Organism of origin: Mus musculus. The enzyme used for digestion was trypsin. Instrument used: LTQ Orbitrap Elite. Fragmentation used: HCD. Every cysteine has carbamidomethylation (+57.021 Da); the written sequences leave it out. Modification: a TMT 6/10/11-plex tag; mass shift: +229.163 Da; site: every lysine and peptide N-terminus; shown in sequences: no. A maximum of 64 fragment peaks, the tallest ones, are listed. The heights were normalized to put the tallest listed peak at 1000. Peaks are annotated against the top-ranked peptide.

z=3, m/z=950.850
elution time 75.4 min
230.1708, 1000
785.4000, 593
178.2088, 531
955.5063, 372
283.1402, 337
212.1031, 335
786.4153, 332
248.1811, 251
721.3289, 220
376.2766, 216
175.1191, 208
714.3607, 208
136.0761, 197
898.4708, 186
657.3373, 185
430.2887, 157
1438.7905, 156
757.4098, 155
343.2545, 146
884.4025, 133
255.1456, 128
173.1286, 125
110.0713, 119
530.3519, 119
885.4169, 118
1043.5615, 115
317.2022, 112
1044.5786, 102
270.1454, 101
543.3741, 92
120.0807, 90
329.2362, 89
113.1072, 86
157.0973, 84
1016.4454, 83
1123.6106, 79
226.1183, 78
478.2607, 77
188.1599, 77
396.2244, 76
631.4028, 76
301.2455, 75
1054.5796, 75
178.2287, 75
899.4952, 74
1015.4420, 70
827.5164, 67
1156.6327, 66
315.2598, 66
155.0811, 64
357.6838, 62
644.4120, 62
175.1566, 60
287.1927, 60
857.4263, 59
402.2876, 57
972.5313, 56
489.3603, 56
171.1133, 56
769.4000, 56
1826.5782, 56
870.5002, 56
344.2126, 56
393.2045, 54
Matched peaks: 175.1191 [y1 +R], 786.4153 [y6], 972.5313 [y8 +SV], 1043.5615 [y9 +A], 1156.6327 [y10 +I], 1438.7905 [y14], 287.1927 [b1 +G], 657.3373 [b5], 714.3607 [b6 +G], 785.4000 [b7 +A], 898.4708 [b8 +L], 955.5063 [b9 +G], 1054.5796 [b10 +V], 769.4000 [y6-NH3], 478.2607 [y8-NH3++], 1123.6106 [b11-H2O], 757.4098 [a7], 212.1031 [PGG internal], 226.1183 [APG internal], 283.1402 [APGG internal], 396.2244 [PGGAI internal], 230.1708 [tag ion]
Top hit: GPSADGALGVSISAPGGAIASVPNWTLR [90%]
Modified residues: only the fixed ones
Chemical formula: C123[13C]4H205N34[15N]O39
Monoisotopic mass: 2849.5238 Da
Intensity explained: 51%
From protein: Tripeptidyl-peptidase 2 (Tpp2, Q64514)
Position in protein: 413-440
Organism: Mus musculus
Measured neutral mass: 2849.528 Da